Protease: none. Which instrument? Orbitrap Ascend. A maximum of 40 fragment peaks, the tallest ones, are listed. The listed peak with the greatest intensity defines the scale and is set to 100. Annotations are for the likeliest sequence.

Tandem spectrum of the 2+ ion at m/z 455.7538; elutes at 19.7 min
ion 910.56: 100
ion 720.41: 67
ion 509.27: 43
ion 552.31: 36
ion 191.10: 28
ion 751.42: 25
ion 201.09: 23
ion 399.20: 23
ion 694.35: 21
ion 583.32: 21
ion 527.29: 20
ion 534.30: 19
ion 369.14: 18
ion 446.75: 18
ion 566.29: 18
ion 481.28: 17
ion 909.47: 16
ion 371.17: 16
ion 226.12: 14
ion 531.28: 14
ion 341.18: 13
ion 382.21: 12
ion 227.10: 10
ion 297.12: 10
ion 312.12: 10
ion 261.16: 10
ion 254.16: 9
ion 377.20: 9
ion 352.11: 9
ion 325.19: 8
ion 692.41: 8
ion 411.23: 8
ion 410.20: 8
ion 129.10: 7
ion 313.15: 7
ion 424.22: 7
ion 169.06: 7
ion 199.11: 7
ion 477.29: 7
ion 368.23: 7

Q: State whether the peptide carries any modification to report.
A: No, nothing to report.

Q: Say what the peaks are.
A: {"191.10": "y2", "325.19": "b7(2+)", "341.18": "y4-18", "368.23": "b4", "411.23": "b9(2+)", "424.22": "internal PAAPS", "446.75": "precursor-18(2+)", "534.30": "b6-18", "552.31": "b6", "692.41": "a8", "720.41": "b8"}

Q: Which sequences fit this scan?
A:
* KPAAPSPATA - secure

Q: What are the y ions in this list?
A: y2.